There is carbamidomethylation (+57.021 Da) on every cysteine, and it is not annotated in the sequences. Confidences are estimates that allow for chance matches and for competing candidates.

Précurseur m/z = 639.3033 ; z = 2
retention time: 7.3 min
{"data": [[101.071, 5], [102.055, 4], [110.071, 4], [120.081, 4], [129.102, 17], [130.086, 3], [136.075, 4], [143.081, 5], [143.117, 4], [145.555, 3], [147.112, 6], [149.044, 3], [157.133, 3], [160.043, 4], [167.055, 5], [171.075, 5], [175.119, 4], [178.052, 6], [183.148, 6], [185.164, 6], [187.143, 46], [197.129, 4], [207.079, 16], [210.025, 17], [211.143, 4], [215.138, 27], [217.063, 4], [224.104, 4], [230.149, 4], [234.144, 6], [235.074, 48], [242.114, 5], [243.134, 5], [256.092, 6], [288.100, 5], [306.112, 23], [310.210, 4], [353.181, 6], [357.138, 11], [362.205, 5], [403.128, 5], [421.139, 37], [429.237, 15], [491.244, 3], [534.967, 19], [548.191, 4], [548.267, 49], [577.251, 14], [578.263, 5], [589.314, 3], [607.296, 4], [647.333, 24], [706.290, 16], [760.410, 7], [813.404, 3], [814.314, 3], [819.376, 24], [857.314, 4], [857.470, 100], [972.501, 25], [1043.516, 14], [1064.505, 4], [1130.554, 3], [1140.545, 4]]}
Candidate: M[Oxidation]SADPLVGEQSK - 99%
Molecular formula: C52H88N14O21S
Theoretical neutral mass: 1276.5969 Da
Mass error: -3.8 ppm
Backbone bonds with an ion: 11 of 11
Protein: SH3 domain-containing protein (docD, Q54PB7)
Residues: 1408-1419
Species: Dictyostelium discoideum
Order taken from the database: none
Peak labels:
| m/z | ion |
|---|---|
| 857.470 | y8 |
| 548.267 | y5 |
| 235.074 | b2 |
| 421.139 | b4 |
| 972.501 | y9 |
| 647.333 | y6 |
| 306.112 | b3 |
| 129.102 | y1-H2O |
| 207.079 | a2 |
| 429.237 | y8^2+ |
| 1043.516 | y10 |
| 357.138 | b4-CH4SO |
| 760.410 | y7 |
| 234.144 | y2 |
| 183.148 | int(PL-CO) |
| 147.112 | y1 |
| 242.114 | b3-CH4SO |
| 171.075 | b2-CH4SO |
| 101.071 | immonium Q |
| 362.205 | y3 |
| 403.128 | b4-H2O |
| 288.100 | b3-H2O |
| 211.143 | int(PL) |
| 102.055 | immonium E |
| 217.063 | b2-H2O |
| 310.210 | int(PLV) |
| 1130.554 | y11 |
| 130.086 | y1-NH3 |
| 491.244 | y4 |

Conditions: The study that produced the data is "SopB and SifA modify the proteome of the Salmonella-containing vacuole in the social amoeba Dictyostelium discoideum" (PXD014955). Organisms in this study: Dictyostelium discoideum and Salmonella enterica subsp. enterica serovar Typhimurium str. 14028S. Sample conditions: fraction: gel slice 2. Peptides were produced with trypsin as the protease. The fragmentation method was HCD, and the measurements were made on Q Exactive.